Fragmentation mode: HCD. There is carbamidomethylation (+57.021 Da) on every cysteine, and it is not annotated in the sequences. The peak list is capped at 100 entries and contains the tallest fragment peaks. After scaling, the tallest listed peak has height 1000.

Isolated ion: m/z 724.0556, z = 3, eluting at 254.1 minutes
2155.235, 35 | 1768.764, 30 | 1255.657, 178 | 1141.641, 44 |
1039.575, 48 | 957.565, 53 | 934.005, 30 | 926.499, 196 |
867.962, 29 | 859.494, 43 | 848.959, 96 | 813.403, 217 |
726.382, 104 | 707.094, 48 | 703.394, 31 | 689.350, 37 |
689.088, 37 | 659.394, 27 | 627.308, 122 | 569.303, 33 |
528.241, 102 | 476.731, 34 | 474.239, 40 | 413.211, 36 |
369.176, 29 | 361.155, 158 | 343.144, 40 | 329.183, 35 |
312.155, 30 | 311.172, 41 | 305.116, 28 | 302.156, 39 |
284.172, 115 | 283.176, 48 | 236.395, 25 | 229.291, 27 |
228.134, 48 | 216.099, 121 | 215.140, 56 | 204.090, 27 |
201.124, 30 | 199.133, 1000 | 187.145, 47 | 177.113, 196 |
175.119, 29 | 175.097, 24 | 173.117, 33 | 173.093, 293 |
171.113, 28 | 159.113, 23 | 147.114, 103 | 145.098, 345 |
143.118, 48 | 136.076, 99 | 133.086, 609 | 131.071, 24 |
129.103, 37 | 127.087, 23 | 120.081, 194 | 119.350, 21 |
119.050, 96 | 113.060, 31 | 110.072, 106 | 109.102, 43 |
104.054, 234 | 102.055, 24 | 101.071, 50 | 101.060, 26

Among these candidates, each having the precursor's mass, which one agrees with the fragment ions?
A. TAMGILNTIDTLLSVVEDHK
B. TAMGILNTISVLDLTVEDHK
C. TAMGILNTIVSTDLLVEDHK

A
The b and y ion matches total 14 for A, 10 for B and 10 for C.

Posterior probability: 99%
Ion assignments: E immonium at 102.055, M immonium at 104.054, H immonium at 110.072, y1-H2O at 129.103, internal-GI-CO at 143.118, a2 at 145.098, y1 at 147.114, internal-GI at 171.113, b2 at 173.093, internal-TI-CO at 187.145, internal-LS at 201.124, internal-TI at 215.140, internal-NT at 216.099, internal-LN at 228.134, y2 at 284.172, internal-MGI at 302.156, internal-LNT-H2O at 311.172, internal-LNT at 329.183, b4-H2O at 343.144, b4 at 361.155, b5 at 474.239, y4 at 528.241, b6-H2O at 569.303, y5 at 627.308, y6 at 726.382, y7 at 813.403, y15²⁺ at 848.959, y8 at 926.499, y17²⁺ at 934.005, y9 at 1039.575, y11 at 1255.657